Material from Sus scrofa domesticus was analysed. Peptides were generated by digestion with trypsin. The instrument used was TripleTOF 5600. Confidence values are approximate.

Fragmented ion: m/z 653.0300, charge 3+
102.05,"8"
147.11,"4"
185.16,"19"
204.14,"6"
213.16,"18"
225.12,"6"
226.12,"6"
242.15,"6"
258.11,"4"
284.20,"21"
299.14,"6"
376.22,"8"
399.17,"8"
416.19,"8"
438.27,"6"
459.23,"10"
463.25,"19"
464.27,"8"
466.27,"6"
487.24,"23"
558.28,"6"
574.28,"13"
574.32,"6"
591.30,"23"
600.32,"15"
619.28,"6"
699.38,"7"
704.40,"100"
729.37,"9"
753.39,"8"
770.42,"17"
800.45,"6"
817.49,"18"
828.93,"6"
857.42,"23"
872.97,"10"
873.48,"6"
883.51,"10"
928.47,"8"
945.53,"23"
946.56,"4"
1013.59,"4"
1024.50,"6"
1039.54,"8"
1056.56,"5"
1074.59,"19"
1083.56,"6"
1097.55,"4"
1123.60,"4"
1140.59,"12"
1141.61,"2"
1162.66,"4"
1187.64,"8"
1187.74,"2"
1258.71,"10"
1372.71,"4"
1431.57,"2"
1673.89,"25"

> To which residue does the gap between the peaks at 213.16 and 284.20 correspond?
That is a gap of 71.04, so it matches alanine (A) (residue mass 71.04).

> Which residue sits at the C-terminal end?
K = lysine.

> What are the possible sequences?
1. VIAPGFNALEQILQSTAGK	secure, 99%

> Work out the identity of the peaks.
imm E 102.05; y(1) 147.11; a(2) 185.16; y(2) 204.14; b(2) 213.16; APG internal 226.12; EQ internal 258.11; b(3) 284.20; y(4) 376.22; PGFN internal 416.19; b(5) 438.27; y(5) 463.25; y(9)-H2O 2+ 464.27; y(6)-NH3 574.28; y(6) 591.30; PGFNAL internal 600.32; b(7) 699.38; y(7) 704.40; b(8)-NH3 753.39; b(8) 770.42; y(8)-NH3 800.45; y(8) 817.49; y(16)-NH3 2+ 828.93; y(17) 2+ 872.97; b(9) 883.51; y(9) 945.53; y(10)-H2O 1056.56; y(10) 1074.59; b(11)-NH3 1123.60; b(11) 1140.59; y(11) 1187.64; y(12) 1258.71; y(16) 1673.89

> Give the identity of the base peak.
The peak at m/z 704.40 is the ion y(7), which here means the last 7 residues (LQSTAGK), charge 1+.

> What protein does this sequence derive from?
maleylacetoacetate isomerase (GSTZ1, A0A8D1MYG3), residues 165 to 183 (other genes whose proteins hold it: 8).